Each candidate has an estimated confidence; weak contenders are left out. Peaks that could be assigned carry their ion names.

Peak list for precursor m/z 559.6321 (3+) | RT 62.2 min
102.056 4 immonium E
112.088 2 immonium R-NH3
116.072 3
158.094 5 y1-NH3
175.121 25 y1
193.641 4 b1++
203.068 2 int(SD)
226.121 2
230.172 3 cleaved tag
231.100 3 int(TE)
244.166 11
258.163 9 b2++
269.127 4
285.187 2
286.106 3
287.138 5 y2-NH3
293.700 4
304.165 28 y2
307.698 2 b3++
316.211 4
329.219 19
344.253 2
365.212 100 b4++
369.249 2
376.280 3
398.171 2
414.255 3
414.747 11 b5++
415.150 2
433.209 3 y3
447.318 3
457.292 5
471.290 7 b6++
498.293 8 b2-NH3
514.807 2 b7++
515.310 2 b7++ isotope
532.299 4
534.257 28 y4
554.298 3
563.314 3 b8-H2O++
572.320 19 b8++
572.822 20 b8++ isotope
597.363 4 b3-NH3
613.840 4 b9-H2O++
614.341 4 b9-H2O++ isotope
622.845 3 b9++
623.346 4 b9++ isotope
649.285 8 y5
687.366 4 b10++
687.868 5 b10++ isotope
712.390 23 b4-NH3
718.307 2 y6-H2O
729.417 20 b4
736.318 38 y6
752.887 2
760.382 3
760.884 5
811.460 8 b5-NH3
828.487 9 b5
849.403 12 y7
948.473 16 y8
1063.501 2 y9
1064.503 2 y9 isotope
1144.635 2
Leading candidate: (+229.16)-REVDVISDTEER (99%)
Modified residues: a TMT 6/10/11-plex tag on the N-terminus; Elemental formula: C66[13C]4H118N19[15N]O27; Calculated monoisotopic mass: 1675.8580 Da; Matched intensity: 84%; Bond coverage: 11 of 11; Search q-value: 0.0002; Order taken from the database: none

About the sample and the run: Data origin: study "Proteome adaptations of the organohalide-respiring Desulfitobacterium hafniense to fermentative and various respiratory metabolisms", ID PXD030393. Sample: Desulfitobacterium hafniense DCB-2. Recorded for this sample: strain: DCB-2; material: cells; extract: OFF-Gel peptide fraction; fraction: 01. Digested with trypsin. Instrument: Orbitrap Fusion Lumos (fragmentation by HCD).